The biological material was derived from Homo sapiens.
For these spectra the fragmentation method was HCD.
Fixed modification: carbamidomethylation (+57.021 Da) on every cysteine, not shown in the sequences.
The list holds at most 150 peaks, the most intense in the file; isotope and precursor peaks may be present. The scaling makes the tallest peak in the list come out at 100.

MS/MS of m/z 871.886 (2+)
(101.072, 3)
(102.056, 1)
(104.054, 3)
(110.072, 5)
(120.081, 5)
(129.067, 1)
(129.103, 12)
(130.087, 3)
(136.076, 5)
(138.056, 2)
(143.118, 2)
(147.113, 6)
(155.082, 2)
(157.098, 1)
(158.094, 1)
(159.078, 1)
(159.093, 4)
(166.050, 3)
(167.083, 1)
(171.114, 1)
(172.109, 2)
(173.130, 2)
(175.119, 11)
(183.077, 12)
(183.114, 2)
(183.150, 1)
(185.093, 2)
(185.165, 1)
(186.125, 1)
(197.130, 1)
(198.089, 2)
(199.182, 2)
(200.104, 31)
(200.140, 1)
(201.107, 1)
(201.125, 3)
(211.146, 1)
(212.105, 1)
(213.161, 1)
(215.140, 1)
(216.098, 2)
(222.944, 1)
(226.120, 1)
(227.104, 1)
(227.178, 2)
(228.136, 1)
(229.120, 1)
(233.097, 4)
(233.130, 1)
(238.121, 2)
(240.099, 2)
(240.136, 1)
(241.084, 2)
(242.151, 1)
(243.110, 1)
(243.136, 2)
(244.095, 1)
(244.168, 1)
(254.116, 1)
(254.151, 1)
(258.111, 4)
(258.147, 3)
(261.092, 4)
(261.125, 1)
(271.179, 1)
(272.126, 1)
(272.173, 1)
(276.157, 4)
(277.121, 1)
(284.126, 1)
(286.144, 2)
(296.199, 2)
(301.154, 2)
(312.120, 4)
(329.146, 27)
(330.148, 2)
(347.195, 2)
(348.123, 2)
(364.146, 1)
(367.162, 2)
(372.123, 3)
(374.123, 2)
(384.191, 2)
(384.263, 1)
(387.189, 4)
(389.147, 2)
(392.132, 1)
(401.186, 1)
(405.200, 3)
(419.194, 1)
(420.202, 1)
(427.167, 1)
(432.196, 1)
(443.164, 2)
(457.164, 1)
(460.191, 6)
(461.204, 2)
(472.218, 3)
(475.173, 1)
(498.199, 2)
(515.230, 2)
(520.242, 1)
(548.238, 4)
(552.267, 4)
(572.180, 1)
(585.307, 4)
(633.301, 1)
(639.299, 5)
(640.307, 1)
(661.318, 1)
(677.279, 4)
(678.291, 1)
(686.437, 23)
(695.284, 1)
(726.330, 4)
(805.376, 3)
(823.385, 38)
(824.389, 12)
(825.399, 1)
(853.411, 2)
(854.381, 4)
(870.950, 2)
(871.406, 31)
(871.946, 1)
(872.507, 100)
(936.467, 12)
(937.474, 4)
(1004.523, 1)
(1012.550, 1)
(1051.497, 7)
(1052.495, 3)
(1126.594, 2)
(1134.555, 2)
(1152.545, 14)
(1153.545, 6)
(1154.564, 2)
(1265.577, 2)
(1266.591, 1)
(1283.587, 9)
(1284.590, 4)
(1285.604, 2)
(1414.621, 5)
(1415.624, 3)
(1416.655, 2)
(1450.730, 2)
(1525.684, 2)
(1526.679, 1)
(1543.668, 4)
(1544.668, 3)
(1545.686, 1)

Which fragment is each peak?
y7 823.385, b2 200.104, b3 329.146, y10 1152.545, b2-NH3 183.077, y7 13C 824.389, y1-H2O 129.103, y8 936.467, y11 1283.587, y9 1051.497, y10 13C 1153.545, y1 147.113, b4 460.191, F immonium 120.081, y12 1414.621, y5 639.299, y4 552.267, y11 13C 1284.590, y13 1543.668, internal-PSSFEE 677.279, y8 13C 937.474, internal-QE 258.111, b3-NH3 312.120, internal-PSSFE 548.238, internal-MT 233.097, y2 276.157, y3-H2O 387.189, y6 726.330, internal-EM 261.092, y7-H2O 805.376, y9 13C 1052.495, internal-DL-CO 201.125, Q immonium 101.072, y1-NH3 130.087, y12 13C 1415.624, y2-H2O 258.147, y13 13C 1544.668, M immonium 104.054, y3 405.200, b3 13C 330.148, internal-PS 185.093, internal-QEM 389.147, internal-EMM-H2O 374.123, internal-MTD 348.123, y11-H2O 1265.577, b4-NH3 443.164, internal-QE-H2O 240.099, a2 172.109, a3 301.154, internal-MTDL 461.204, y11 13C2 1285.604, y7 13C2 825.399, internal-LP-CO 183.150, internal-DL 229.120, b2 13C 201.107, E immonium 102.056, y5 13C 640.307, internal-PSS-H2O 254.116, internal-PS-H2O 167.083, internal-PSSF 419.194, internal-LP 211.146, a4 432.196, internal-PS-CO 157.098, internal-FE 277.121, y11-H2O 13C 1266.591, internal-EMM 392.132, internal-PSS 272.126

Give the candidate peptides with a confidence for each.
AQEMMTDLPSSFEEK (firm)